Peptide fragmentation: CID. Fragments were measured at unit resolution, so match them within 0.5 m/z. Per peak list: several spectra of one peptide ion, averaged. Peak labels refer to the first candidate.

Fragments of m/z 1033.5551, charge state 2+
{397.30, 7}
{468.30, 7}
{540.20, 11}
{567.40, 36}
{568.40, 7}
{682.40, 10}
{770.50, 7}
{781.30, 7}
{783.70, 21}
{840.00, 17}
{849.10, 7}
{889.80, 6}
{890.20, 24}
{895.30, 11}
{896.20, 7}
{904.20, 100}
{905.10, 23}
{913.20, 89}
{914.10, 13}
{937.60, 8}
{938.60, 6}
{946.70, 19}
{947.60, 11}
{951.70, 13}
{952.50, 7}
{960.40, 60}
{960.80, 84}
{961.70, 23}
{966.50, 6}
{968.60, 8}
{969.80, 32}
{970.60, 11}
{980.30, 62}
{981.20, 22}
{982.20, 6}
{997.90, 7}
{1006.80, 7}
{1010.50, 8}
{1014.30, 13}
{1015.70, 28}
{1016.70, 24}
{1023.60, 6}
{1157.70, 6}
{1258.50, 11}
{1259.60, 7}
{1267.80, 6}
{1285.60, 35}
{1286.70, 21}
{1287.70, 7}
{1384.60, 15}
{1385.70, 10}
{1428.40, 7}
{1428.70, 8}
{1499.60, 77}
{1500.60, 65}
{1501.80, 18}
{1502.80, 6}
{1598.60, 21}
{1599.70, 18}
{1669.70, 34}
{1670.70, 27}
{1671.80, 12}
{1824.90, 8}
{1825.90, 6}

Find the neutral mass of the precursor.
That works out to 2065.096 Da: (m/z − 1.00728) × 2.

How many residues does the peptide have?
18 amino acid residues.

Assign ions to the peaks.
397.30 (y3), 468.30 (y4), 682.40 (y6), 966.50 (y9), 1285.60 (y11), 1824.90 (y16), 913.20 (y16++), 781.30 (b7), 937.60 (b8), 1157.70 (b10), 1384.60 (b12), 1598.60 (b14), 1669.70 (b15), 960.80 (b17++), 567.40 (y5 or b5), 904.20 (b16++ or y16-H2O++), 1499.60 (y13 or b13), 1286.70 (y11 M+1), 1385.70 (b12 M+1), 1599.70 (b14 M+1), 1670.70 (b15 M+1), 1825.90 (y16 M+1)

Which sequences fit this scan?
  IQPVEVDRYGNIDVAHLK, 0.99

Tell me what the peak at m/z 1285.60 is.
The m/z 1285.60 peak is y11, meaning the last 11 residues (RYGNIDVAHLK), charge 1+.

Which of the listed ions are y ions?
y3, y4, y6, y9, y11 and y16.

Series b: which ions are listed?
b7, b8, b10, b12, b14, b15 and b17.